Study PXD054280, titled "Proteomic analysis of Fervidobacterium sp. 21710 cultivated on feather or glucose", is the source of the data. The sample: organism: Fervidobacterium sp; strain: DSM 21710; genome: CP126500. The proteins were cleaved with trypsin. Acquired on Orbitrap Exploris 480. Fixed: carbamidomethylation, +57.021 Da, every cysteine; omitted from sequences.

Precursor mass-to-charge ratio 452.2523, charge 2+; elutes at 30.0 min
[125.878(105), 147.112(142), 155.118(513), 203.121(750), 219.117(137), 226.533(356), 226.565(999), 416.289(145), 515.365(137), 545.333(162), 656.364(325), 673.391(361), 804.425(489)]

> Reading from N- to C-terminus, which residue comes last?
Lysine, symbol K.

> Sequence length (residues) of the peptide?
A total of 8 residues.

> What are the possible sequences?
VMQELGVK
Assignment confidence: confident, 99%

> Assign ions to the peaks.
mz,ion
147.112,y1
203.121,a2
416.289,y4
545.333,y5
656.364,y6-NH3
673.391,y6
804.425,y7

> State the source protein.
Purine nucleoside phosphorylase (ENT72_03575, A0A172T1E2, Fervidobacterium pennivorans), residues 104 to 111.

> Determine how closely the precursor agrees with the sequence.
m/z (calc) = 452.2520; error = +0.6 ppm.

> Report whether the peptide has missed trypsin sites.
It has none.